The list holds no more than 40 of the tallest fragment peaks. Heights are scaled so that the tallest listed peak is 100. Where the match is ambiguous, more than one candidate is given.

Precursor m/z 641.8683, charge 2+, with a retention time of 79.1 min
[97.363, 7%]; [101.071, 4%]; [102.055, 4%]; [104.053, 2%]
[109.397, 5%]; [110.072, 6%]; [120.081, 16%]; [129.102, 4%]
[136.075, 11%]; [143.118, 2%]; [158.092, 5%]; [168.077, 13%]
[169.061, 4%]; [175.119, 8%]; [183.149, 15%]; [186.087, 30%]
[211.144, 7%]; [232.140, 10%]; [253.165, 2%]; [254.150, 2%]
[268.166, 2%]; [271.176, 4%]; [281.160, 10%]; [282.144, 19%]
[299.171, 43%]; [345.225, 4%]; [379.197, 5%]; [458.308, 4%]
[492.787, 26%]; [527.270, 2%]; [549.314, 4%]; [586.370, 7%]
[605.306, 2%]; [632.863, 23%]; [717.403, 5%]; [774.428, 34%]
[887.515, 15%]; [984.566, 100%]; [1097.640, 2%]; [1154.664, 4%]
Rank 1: QGLPLGMQLIGR (prob. 99%)
Modifications: none
Mass error: -0.5 ppm
Bond coverage: 11 of 11
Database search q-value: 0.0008
Neutral mass: 1281.722 Da
Order taken from the database: none
Explained peaks:
m/z 101.071: a1
m/z 104.053: Imm-M
m/z 158.092: a2
m/z 168.077: b2-H2O
m/z 169.061: b2-NH3
m/z 175.119: y1
m/z 183.149: int(LP-CO)
m/z 186.087: b2
m/z 211.144: int(LP)
m/z 232.140: y2
m/z 268.166: int(GLP)
m/z 271.176: a3
m/z 281.160: b3-H2O
m/z 282.144: b3-NH3
m/z 299.171: b3
m/z 345.225: y3
m/z 379.197: b4-NH3
m/z 458.308: y4
m/z 492.787: y9++
m/z 586.370: y5
m/z 632.863: precursor-H2O++
m/z 717.403: y6
m/z 774.428: y7
m/z 887.515: y8
m/z 984.566: y9
m/z 1097.640: y10
m/z 1154.664: y11

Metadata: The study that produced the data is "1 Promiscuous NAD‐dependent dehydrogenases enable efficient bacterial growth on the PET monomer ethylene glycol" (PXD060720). The biological material was derived from Paracoccus denitrificans SD1. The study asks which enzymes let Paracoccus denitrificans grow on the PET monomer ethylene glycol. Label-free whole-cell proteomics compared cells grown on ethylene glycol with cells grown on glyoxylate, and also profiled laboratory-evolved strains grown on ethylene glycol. Conditions of this sample: material: cells. Proteins were proteolysed with trypsin. Acquisition: HCD on Orbitrap Exploris 480.